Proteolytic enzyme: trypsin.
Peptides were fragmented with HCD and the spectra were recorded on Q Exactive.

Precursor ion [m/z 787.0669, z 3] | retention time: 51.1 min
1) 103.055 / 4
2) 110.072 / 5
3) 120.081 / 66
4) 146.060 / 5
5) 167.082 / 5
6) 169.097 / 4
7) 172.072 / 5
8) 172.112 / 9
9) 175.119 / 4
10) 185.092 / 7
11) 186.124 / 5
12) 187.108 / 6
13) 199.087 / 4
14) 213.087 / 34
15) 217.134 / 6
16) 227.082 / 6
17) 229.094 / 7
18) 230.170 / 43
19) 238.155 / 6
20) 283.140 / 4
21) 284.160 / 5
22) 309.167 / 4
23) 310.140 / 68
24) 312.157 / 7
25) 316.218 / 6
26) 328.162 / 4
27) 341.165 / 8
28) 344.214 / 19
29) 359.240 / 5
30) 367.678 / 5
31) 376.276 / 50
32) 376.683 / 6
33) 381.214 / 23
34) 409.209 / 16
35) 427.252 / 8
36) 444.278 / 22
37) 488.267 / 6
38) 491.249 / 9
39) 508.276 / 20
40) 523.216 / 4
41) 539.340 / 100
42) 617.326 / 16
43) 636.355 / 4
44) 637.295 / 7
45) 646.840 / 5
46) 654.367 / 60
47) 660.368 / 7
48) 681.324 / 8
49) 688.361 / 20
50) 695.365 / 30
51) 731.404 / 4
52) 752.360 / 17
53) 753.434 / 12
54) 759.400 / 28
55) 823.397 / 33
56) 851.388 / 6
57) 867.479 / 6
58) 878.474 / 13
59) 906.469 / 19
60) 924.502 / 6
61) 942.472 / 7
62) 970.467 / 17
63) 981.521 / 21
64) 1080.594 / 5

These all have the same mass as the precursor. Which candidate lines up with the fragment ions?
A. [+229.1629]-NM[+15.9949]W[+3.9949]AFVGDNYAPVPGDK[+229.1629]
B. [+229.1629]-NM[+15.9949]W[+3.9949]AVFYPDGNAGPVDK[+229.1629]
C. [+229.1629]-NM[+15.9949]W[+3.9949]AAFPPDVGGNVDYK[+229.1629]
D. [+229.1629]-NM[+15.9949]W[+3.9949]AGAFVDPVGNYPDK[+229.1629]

C, namely [+229.1629]-NM[+15.9949]W[+3.9949]AAFPPDVGGNVDYK[+229.1629]. Ion matches (b and y): 5 for A, 5 for B, 16 for C and 6 for D.

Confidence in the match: 90%
Peaks accounted for: y2 = 539.340; internal PPD = 310.140; immonium F = 120.081; y3 = 654.367; y1 = 376.276; tag ion = 230.170; internal PD = 213.087; b5 = 823.397; y11(2+) = 695.365; b5-CH4SO = 759.400; y7 = 981.521; b4-CH4SO = 688.361; b6-CH4SO = 906.469; b1 = 344.214; b6 = 970.467; b4 = 752.360; b3-CH4SO = 617.326; internal PPDV = 409.209; y4 = 753.434; b2 = 491.249; b2-CH4SO = 427.252; b3 = 681.324; internal GGN = 229.094; internal PDV = 312.157; a6 = 942.472; internal PD-CO = 185.092; a1 = 316.218; y6 = 924.502; y5 = 867.479; y10(2+) = 646.840; internal GN = 172.072; y8 = 1080.594; internal VGGN = 328.162; y3-H2O = 636.355